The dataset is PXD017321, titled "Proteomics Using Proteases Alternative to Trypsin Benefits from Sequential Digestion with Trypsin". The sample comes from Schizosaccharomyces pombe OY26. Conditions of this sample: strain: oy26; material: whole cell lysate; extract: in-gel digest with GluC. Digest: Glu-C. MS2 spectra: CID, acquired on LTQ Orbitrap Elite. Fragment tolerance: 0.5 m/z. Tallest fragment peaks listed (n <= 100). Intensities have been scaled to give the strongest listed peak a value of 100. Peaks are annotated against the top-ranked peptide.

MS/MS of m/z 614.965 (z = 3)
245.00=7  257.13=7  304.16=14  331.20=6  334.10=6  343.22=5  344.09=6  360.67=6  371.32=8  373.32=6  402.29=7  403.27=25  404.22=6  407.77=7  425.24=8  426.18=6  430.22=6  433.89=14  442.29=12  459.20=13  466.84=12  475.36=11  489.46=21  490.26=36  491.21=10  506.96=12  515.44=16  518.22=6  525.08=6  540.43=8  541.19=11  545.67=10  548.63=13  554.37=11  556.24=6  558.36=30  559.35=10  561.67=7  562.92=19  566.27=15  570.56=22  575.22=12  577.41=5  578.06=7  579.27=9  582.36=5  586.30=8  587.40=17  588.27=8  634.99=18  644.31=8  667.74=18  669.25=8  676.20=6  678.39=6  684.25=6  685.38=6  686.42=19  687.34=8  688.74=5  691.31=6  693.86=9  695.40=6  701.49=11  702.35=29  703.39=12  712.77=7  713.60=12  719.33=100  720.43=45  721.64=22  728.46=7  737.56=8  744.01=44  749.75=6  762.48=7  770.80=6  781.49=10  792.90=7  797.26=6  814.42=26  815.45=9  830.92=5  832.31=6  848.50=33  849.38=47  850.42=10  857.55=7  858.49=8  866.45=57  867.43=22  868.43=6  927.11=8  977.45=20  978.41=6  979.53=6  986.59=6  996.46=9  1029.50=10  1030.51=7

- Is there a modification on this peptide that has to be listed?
  No.

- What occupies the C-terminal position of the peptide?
  That is glutamate (E).

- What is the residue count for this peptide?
  A total of 15 residues.

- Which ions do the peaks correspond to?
    304.16 y2
  403.27 y3
  490.26 y4
  719.33 y6
  866.45 y7
  433.89 y7^2+
  1029.50 y8
  515.44 y8^2+
  579.27 y9^2+
  331.20 b3
  459.20 b4
  558.36 b5
  686.42 b6
  814.42 b7
  407.77 b7^2+
  977.45 b8
  489.46 b8^2+
  562.92 b9^2+
  848.50 b14^2+
  586.30 y5-18
  702.35 y6-17
  404.22 y3 isotope
  491.21 y4 isotope
  559.35 b5 isotope
  687.34 b6 isotope
  703.39 y6-17 isotope
  720.43 y6 isotope
  815.45 b7 isotope
  867.43 y7 isotope
  978.41 b8 isotope
  1030.51 y8 isotope

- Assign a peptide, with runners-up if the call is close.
  1. KMAQVQQYFDNSVRE	secure

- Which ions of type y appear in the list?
  y2, y3, y4, y6, y7, y8 and y9.

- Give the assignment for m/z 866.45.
  Identity of m/z 866.45: y7 - the last 7 residues (FDNSVRE), charge 1+.